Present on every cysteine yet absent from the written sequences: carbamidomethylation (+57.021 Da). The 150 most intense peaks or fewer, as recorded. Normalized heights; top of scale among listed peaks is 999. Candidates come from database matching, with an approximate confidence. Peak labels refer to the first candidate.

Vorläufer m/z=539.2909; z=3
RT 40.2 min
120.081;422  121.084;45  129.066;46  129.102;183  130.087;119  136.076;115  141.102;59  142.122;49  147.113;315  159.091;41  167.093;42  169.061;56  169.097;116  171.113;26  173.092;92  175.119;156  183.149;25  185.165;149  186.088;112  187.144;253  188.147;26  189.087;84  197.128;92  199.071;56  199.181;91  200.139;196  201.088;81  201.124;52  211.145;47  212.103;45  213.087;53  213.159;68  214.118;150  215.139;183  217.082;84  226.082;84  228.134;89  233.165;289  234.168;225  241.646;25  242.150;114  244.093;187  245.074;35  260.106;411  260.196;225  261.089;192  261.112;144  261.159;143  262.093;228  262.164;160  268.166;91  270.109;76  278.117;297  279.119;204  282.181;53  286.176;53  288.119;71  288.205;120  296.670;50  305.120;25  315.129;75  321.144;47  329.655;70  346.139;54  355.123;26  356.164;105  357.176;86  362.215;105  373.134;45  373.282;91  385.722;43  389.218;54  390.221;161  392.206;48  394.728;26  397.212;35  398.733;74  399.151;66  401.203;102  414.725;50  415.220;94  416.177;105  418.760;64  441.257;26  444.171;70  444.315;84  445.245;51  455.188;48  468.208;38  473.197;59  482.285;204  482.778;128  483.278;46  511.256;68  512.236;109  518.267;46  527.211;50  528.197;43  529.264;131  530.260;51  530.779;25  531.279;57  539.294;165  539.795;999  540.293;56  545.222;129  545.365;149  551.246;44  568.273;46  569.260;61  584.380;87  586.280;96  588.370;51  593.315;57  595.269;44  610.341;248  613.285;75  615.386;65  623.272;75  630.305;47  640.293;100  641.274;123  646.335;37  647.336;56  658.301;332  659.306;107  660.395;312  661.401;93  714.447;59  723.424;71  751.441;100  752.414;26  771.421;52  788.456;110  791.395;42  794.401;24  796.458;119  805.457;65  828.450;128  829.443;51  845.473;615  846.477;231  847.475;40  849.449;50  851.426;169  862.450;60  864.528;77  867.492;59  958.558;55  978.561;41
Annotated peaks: 845.473 (y8); 658.301 (b6); 147.113 (y1); 660.395 (y6); 187.144 (y3^2); 846.477 (y8 iso1); 260.196 (y2); 215.139 (b2); 129.102 (y1-H2O); 539.294 (p^3); 545.365 (y5); 529.264 (b5); 828.450 (y8-NH3); 641.274 (b6-NH3); 130.087 (y1-NH3); 788.456 (y7); 512.236 (b5-NH3); 659.306 (b6 iso1); 416.177 (int. TAEN); 401.203 (int. DTAI); 640.293 (b6-H2O); 415.220 (b4); 661.401 (y6 iso1); 197.128 (b2-H2O); 268.166 (b3-H2O); 373.282 (y3); 357.176 (int. NEL); 444.315 (y4); 270.109 (int. DTA-H2O); 315.129 (int. AEN); 288.119 (int. DTA); 444.171 (int. AENE); 511.256 (b5-H2O); 958.558 (y9); 286.176 (b3); 771.421 (y7-NH3); 414.725 (y8-NH3^2); 630.305 (a6); 373.134 (int. ENE); 385.722 (y7-H2O^2); 847.475 (y8 iso2); 397.212 (b4-H2O); 355.123 (int. ENE-H2O); 394.728 (y7^2)
Top hit: ITAENELGQDTAIIK
How sure: 99%
Modifications: none
Theoretical neutral mass: 1614.8465 Da
Mass error: +2.7 ppm
Explained intensity: 34%
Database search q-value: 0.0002
Species: Psylliodes chrysocephalus
Precursor neutral mass: 1614.851 Da
Residues whose order the peaks leave open: I1-T2
Probably co-isolated: IPAPDPNILK (2+, m/z 539.32): 211.145 (b2); 282.181 (b3); 584.380 (y5); 796.458 (y7); 867.492 (y8)

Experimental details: In terms of species, the sample is from Psylliodes chrysocephalus. Digestion protease: trypsin. Fragment spectra were generated by HCD and measured on Q Exactive.